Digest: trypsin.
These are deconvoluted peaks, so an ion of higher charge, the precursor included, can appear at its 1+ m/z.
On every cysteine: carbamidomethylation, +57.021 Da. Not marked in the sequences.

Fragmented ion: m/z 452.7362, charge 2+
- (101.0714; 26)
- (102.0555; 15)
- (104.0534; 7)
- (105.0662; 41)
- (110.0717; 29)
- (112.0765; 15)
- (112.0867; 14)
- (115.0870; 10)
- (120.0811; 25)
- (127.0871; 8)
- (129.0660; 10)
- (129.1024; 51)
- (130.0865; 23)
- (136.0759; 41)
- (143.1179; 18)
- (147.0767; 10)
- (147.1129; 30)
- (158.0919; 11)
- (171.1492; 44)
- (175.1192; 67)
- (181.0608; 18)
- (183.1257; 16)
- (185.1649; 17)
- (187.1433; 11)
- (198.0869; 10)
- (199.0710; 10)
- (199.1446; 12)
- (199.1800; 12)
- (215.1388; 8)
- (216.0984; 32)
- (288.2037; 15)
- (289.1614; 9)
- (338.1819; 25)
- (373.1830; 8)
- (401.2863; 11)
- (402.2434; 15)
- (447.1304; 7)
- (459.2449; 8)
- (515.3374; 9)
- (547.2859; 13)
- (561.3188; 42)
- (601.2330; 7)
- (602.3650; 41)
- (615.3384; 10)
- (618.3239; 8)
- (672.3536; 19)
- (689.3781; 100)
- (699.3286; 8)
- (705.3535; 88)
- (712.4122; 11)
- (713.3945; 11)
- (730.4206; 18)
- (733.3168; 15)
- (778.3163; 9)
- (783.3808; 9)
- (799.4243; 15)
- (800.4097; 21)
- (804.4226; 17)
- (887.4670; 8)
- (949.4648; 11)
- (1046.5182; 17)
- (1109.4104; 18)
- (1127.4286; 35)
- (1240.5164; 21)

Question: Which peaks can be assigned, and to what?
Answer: {"immonium Q": 101.0714, "immonium R-NH3": 112.0867, "y1-NH3": 158.0919, "y1": 175.1192, "b2-H2O": 198.0869, "b2-NH3": 199.0710, "b2": 216.0984, "y2": 288.2037, "y3": 401.2863, "y4": 561.3188, "y5-NH3": 672.3536, "y5": 689.3781, "y6-NH3": 800.4097}

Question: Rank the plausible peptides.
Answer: SQQCLLR
Confidence in the match: 99%

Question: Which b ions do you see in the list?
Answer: b2.

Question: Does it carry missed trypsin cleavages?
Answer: Missed sites: 0.

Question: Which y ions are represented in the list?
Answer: y1, y2, y3, y4 and y5.

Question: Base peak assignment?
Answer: The annotation at m/z 689.3781 is y5, which stands for the last 5 residues (QCLLR), charge 1+.